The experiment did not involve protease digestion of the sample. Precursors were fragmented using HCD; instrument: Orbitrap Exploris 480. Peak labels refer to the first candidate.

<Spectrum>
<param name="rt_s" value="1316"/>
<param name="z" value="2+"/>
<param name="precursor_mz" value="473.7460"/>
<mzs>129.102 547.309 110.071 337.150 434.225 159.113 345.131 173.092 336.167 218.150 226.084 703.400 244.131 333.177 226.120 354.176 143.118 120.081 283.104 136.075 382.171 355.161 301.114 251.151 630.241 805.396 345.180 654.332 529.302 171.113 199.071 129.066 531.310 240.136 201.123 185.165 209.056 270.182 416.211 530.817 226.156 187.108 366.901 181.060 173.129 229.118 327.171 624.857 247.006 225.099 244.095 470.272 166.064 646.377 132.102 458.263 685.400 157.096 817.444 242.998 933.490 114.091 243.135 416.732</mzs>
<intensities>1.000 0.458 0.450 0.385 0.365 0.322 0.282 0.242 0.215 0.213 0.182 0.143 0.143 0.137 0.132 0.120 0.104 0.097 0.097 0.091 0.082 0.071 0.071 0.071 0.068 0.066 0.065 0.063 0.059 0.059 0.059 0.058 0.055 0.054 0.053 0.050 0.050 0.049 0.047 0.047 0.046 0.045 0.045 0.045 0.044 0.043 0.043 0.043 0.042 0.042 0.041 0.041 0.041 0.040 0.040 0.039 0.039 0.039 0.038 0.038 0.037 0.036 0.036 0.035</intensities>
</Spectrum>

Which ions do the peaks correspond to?
y2 +KA 218.150, y3 +D 333.177, y4 +T 434.225, y5 +I 547.309, y6 +V 646.377, y7 +G 703.400, y8 +N 817.444, b2 +EN 244.095, b3 +G 301.114, y2-NH3 201.123, y4-H2O 416.211, y5-H2O 529.302, b2-H2O 226.084, b3-H2O 283.104, b4-H2O 382.171, internal GVI 270.182, internal TDK 345.180, internal ITDK 458.263

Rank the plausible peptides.
ENGVITDKA, 99%